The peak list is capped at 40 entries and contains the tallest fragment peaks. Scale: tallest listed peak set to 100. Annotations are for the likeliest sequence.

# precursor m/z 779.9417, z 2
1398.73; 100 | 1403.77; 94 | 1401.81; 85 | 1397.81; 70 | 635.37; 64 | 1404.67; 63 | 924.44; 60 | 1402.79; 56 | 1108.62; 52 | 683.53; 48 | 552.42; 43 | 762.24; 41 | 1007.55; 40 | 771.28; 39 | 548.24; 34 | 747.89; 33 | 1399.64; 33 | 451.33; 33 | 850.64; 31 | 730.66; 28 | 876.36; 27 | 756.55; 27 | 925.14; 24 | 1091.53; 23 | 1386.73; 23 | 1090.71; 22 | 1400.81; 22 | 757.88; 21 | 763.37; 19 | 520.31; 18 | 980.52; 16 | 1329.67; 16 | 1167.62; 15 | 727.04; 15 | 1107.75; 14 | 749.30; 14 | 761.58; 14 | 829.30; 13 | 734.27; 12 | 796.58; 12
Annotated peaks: y(1)+ (451.33), b(2)+ (520.31), y(2)+ (552.42), b(3)+ (635.37), y(3)+ (683.53), prec-H2O++ (771.28), y(4)+ (796.58), b(5)+ (876.36), y(5)+ (924.44), b(6)+ (1007.55), b(7)-H2O+ (1090.71), b(7)-NH3+ (1091.53), b(7)+ (1108.62), y(7)+ (1167.62)
Peptide: [+304.2071]-SQDQIMTK[+304.2071]
Certainty: 0.99
PTMs: a TMTpro tag on the N-terminus and a TMTpro tag on K8 | Molecular formula: C54[13C]14H117N13[15N]4O21S | Error: +0.4 ppm | Share of listed intensity explained: 35% | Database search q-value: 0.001 | From protein: Glycine N-acyltransferase (Glyat, Q91XE0) | Species: Mus musculus | Observed mass: 1557.869 Da | Specificity: one end was not made by the enzyme | Stretches of unproven order: none

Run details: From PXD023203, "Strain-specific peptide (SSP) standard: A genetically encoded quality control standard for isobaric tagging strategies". Organism(s): Mus musculus. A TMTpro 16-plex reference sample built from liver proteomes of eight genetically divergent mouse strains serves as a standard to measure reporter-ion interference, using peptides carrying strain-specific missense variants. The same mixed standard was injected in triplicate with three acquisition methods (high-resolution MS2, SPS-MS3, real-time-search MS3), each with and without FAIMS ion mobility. Conditions of this sample: material: liver; mixed channels: liver from 8 mouse strains (129S1/SvImJ, A/J, C57BL/6J, CAST/EiJ, NOD/ShiLtJ, NZO/HlLtJ, PWK/PhJ, WSB/EiJ). enzyme=trypsin. Mass spectrometer: Orbitrap Eclipse. Fragmentation method: CID. Fragment m/z values are accurate only to about 0.5.